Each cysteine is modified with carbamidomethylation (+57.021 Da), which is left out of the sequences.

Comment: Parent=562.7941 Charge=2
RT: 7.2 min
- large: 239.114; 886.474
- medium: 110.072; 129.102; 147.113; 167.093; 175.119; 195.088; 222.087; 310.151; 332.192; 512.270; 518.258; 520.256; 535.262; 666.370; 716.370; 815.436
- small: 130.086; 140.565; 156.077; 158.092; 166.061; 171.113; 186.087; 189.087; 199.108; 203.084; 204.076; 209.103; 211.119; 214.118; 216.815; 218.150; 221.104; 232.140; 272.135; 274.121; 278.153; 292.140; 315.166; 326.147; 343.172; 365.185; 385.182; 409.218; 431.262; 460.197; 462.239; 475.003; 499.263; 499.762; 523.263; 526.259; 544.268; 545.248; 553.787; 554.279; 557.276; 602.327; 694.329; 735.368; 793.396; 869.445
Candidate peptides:
1. THAVNGNVNAK (prob. 0.99)
Mods: none; Error: +0.2 ppm; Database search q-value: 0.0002; Source protein: RING-type E3 ubiquitin transferase (A0A0F7SNY7); Protein positions: 556-566; Protein's organism: Phaffia rhodozyma; Precursor neutral mass: 1123.574 Da; Residues whose order the peaks leave open: G6-N7
Fragment annotation: {"imm H": 110.072, "y1-H2O": 129.102, "y1-NH3": 130.086, "y1": 147.113, "internal NA-CO": 158.092, "internal AV": 171.113, "internal NA": 186.087, "internal HA": 209.103, "a2": 211.119, "internal VN": 214.118, "y2": 218.150, "b2-H2O": 221.104, "b2": 239.114, "b3-H2O": 292.140, "b3": 310.151, "y3-NH3": 315.166, "y3": 332.192, "internal VNGN": 385.182, "b4": 409.218, "y4": 431.262, "y10^2": 512.270, "b5": 523.263, "p-H2O^2": 553.787, "p-NH3^2": 554.279, "y6": 602.327, "b7": 694.329, "y7": 716.370, "b8": 793.396, "y8": 815.436, "y9-NH3": 869.445, "y9": 886.474}

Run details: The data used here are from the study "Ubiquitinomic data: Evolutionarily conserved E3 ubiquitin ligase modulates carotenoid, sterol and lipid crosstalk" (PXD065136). The biological source of the sample is Phaffia rhodozyma. Sample conditions: strain: CBS 6938; material: cells; time: 12 h culture; extract: K-ε-GG ubiquitin remnant peptide enrichment. The peptides result from digestion with trypsin. Acquisition details: instrument Q Exactive HF-X, fragmentation HCD.